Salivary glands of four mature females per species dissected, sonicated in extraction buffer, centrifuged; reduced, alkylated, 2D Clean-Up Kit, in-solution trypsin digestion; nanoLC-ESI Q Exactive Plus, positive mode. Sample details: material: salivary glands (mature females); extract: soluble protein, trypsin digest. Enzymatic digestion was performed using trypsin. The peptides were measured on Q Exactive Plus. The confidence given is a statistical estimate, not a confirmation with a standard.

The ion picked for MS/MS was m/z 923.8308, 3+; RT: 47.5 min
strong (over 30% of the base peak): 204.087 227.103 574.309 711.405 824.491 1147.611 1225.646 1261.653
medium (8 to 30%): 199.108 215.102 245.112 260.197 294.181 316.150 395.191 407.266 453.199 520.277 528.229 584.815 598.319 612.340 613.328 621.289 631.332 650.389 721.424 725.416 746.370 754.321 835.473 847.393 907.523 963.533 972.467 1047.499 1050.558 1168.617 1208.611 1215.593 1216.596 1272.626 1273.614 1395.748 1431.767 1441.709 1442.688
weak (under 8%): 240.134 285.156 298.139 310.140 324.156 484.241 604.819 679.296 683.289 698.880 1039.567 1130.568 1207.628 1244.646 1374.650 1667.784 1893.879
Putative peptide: VPAATSAIITNEGIGINPSQNAGSVFLK 0.98
Molecular formula: C122H201N33O40
Calculated monoisotopic mass: 2768.4709 Da
Precursor error: -0.1 ppm
Explained intensity: 49%
Bond coverage: 17 of 27
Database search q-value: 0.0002
Measured neutral mass: 2768.471 Da
Stretches of unproven order: V1-A7, T10-N11, G23-V25, L27-K28
Peak assignments: [(240.134, "internal PAA"), (260.197, "y2+"), (285.156, "internal GIN"), (407.266, "y3+"), (574.309, "y11++"), (598.319, "b7+"), (631.332, "y12++"), (650.389, "y6+"), (711.405, "b8+"), (721.424, "y7+"), (824.491, "b9+"), (835.473, "y8+"), (907.523, "b10-H2O+"), (963.533, "y9+"), (1039.567, "b11+"), (1050.558, "y10+"), (1147.611, "y11+"), (1168.617, "b12+"), (1207.628, "b13-H2O+"), (1208.611, "b13-NH3+"), (1225.646, "b13+"), (1261.653, "y12+"), (1395.748, "b15+"), (1431.767, "y14+")]